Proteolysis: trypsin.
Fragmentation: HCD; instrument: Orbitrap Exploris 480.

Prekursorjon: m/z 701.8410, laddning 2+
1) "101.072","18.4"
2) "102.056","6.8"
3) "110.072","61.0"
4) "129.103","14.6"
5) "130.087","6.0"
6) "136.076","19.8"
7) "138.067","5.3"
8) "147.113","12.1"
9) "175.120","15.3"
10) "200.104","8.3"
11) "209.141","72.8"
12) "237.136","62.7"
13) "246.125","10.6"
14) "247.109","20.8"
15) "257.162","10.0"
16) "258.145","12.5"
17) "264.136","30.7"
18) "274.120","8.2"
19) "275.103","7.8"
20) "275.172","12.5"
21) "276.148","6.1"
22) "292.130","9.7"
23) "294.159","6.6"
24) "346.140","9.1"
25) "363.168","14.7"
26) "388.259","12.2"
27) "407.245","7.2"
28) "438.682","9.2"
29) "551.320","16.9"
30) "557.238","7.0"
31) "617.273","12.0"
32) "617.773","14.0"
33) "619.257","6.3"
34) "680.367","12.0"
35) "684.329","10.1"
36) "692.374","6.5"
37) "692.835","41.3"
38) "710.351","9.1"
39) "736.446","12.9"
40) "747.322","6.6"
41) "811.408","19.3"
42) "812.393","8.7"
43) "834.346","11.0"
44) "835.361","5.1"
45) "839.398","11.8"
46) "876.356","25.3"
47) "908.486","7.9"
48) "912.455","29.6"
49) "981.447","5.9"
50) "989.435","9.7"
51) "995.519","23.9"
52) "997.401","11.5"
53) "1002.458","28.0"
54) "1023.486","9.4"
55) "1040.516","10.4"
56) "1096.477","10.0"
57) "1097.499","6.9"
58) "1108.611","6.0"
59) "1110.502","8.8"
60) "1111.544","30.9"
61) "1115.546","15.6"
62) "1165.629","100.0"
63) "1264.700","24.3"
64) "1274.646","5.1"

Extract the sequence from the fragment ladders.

Since the precursor at m/z 701.8410 has charge 2+, its neutral mass is 1401.667 Da.

The y series goes from the C-terminus, and its starting value is water plus a proton (19.018):
y1 147.113: +128.095 = K
y2 275.172: +128.059 = Q
y3 388.259: +113.087 = L/I
y4 551.320: +163.061 = Y
y5 680.367: +129.047 = E
y6 811.408: +131.041 = M
y7 912.455: +101.047 = T
y8 1040.516: +128.061 = Q
y9 1111.544: +71.028 = A
Interval from the last y ion to the full peptide (MH+): 291.13 = a mass that would fit Q + Y

From a start of one proton (1.007), the b ions read from the N-terminal end:
b2 292.130: +291.123 = a mass that would fit Q + Y
b3 363.168: +71.038 = A

Partial sequence: [gap 291.123]AQTMEYLQK. L is written for L/I.

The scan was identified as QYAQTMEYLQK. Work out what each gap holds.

- QY: calculated 291.122, observed 291.123
Total: 1401.660 Da calculated, 1401.667 Da from the precursor.

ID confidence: near certain, 99%
What each peak is: {"101.072": "a1", "102.056": "immonium E", "129.103": "y1-18", "130.087": "y1-17", "136.076": "immonium Y", "147.113": "y1", "257.162": "y2-18", "258.145": "y2-17", "264.136": "a2", "274.120": "b2-18", "275.103": "b2-17", "275.172": "y2", "292.130": "b2", "346.140": "b3-17", "363.168": "b3", "388.259": "y3", "551.320": "y4", "680.367": "y5", "692.835": "parent-18(2+)", "811.408": "y6", "834.346": "b7-18", "912.455": "y7", "997.401": "b8-18", "1023.486": "y8-17", "1040.516": "y8", "1110.502": "b9-18", "1111.544": "y9"}
Further peaks fit a co-eluting peptide: HVGLSGDVVYTVR [z=2] - y1 175.120, b2 237.136, b3 294.159, b4 407.245, y8 908.486, y9 995.519, y10 1108.611, y11 1165.629, y12 1264.700